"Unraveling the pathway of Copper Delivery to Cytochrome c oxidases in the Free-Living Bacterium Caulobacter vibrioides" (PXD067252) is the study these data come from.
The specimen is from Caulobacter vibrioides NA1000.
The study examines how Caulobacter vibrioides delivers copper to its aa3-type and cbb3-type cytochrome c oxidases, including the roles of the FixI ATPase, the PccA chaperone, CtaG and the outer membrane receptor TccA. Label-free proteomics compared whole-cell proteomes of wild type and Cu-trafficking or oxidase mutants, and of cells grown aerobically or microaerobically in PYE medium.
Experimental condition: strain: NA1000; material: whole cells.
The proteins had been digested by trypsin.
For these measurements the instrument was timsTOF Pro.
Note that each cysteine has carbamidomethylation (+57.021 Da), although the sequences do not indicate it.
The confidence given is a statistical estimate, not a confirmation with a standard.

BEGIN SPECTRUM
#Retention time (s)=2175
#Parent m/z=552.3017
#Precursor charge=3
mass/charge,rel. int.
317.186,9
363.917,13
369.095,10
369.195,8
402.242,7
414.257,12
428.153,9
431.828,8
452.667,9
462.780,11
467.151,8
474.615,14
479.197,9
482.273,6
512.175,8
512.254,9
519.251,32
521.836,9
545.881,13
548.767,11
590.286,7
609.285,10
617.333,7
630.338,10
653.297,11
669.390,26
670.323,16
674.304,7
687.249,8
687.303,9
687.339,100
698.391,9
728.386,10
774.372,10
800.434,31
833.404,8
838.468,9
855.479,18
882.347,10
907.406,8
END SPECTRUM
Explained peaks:
  519.251 y5
  590.286 y6
  669.390 b6
  687.339 y7
  800.434 y8
  855.479 b7
Best candidate: KIEVQAWLPASDAAR (confidence 0.90)
Elemental formula: C74H119N21O22 | Cleavages seen: 5 of 14 | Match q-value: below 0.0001 | Protein match: Nickel-cobalt-cadmium resistance protein NccB (CCNA_02807, A0A0H3CAR8) | Position in protein: 257-271 | Organism: Caulobacter vibrioides | Residues whose order the peaks leave open: K1-A6, S11-R15